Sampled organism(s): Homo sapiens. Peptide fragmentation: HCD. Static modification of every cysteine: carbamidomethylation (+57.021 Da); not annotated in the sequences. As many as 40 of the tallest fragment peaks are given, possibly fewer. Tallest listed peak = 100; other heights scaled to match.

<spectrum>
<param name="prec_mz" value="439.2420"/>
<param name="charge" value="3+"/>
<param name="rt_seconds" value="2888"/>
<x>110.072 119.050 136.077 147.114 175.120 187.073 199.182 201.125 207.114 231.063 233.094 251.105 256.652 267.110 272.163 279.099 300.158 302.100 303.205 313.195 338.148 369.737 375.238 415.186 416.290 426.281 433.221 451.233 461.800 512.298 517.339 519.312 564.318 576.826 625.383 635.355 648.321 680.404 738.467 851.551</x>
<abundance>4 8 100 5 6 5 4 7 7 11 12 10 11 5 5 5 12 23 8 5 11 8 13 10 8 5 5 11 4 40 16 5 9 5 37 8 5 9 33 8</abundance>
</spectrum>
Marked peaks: 136.077 = Y immonium, 512.298 = y4, 625.383 = y5, 738.467 = y6, 302.100 = internal DDA, 375.238 = y3, 300.158 = internal DAL, 231.063 = internal DD, 256.652 = y4++, 251.105 = a2, 415.186 = internal DDAL, 369.737 = y6++, 851.551 = y7, 201.125 = internal SL, 175.120 = y1, 279.099 = b2, 576.826 = y10++, 426.281 = y7++, 313.195 = y5++, 187.073 = internal DA, 519.312 = y9++, 461.800 = y8++, 110.072 = H immonium
Suggested sequence: YDDALLIHSLR
Estimated probability: 99%
Precursor mass error: +8.3 ppm
Precursor neutral mass: 1314.704 Da
Residues the ladder does not order: S9-L10